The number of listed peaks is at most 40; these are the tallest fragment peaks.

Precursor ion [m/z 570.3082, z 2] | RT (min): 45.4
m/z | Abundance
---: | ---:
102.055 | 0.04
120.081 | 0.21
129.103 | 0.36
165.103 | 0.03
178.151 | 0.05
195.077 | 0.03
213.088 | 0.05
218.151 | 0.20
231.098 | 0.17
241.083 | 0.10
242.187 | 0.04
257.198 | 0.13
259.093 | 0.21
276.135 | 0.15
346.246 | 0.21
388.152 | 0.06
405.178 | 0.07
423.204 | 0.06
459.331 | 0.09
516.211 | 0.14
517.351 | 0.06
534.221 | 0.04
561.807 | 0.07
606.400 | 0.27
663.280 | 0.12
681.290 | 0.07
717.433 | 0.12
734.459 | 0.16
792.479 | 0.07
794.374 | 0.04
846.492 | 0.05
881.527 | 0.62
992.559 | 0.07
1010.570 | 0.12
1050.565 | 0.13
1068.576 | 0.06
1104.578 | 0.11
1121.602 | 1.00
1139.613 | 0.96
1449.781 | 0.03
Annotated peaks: 1139.61 precursor, 881.53 y7, 606.40 y5, 346.25 y3, 120.08 imm(F), 259.09 b2, 218.15 y2, 231.10 a2, 734.46 y6, 276.14 int. FQ, 516.21 b4-H2O, 1050.57 b8, 257.20 int. KK, 717.43 y6-NH3, 1010.57 y8, 663.28 b5-H2O, 241.08 b2-H2O, 459.33 y4, 405.18 int. EFQ, 681.29 b5, 992.56 y8-H2O, 517.35 int. FIKK, 388.15 b3-H2O, 423.20 int. FQF, 242.19 int. IK, 794.37 b6, 102.06 a1, 534.22 b4
Peptide call: EEFQFIKKA - 99%
Modifications: none; Calculated mass: 1138.6023 Da; Error: -0.4 ppm; Backbone bonds with an ion: 8 of 8; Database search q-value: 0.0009; Source protein: Microfibrillar-associated protein 1 (MFAP1, P55081); Taxon: Homo sapiens; Neutral mass: 1138.602 Da; Order taken from the database: none

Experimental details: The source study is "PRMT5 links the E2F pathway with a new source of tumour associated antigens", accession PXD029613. Source species: Homo sapiens. Immunopeptidomics of HLA class I peptides from HCT116 colon cancer cells treated with the PRMT5 inhibitor T1-44 or DMSO vehicle. The aim is to find retained-intron-derived peptides presented on MHC class I after PRMT5 inhibition. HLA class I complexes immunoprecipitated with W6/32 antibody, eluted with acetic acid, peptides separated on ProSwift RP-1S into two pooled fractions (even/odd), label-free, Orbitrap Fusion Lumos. Conditions of this sample: strain: HCT116; material: colon cancer cells. Proteolytic digestion was not part of the sample preparation. Run on Orbitrap Fusion Lumos.